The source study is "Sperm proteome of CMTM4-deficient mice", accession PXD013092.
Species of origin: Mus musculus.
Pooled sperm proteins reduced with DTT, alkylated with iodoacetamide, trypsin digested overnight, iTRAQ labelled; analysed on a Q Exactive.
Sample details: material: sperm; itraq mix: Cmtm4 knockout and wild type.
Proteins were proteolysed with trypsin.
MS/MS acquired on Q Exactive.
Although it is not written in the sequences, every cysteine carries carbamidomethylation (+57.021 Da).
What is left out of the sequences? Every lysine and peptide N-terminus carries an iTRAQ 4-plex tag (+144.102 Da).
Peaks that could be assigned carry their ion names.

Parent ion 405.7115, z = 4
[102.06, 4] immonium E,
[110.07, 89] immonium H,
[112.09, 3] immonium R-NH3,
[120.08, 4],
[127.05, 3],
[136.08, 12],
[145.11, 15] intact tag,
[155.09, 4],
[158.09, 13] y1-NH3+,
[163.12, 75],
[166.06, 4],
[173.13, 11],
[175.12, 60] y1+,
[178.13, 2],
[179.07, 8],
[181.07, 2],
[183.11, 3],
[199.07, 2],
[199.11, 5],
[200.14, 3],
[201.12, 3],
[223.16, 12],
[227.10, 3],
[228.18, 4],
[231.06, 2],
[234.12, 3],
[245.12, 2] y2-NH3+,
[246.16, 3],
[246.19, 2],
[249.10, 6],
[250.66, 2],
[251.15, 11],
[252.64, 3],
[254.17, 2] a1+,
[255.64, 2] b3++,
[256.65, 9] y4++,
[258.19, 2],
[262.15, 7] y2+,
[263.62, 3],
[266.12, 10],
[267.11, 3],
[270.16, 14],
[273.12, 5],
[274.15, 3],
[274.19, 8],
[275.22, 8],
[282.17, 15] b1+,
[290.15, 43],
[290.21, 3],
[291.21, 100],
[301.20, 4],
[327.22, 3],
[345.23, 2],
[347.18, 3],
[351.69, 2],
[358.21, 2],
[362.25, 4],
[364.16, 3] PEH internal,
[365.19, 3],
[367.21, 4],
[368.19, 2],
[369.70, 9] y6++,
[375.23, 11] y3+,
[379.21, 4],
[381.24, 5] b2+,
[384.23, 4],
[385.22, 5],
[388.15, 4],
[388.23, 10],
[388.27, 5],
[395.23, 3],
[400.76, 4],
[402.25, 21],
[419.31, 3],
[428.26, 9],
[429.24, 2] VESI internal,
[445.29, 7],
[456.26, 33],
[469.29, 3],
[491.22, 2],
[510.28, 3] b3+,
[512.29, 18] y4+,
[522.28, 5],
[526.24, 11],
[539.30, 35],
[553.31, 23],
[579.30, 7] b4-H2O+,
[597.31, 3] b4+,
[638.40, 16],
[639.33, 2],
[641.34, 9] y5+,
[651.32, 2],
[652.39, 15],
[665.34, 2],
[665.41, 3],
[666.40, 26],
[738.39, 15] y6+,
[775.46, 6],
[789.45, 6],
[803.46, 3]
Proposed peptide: HVESIGDPEHISR
Est. probability: 0.99
Competing matches: none in contention
Molecular formula: C66[13C]3H110N21[15N]O23
Calculated monoisotopic mass: 1618.8185 Da
Error: -1.0 ppm
Explained intensity: 31%
From protein: Alpha-2-macroglobulin receptor-associated protein (Lrpap1, P55302)
Residues: 310-322
Species: Mus musculus
Neutral mass: 1618.817 Da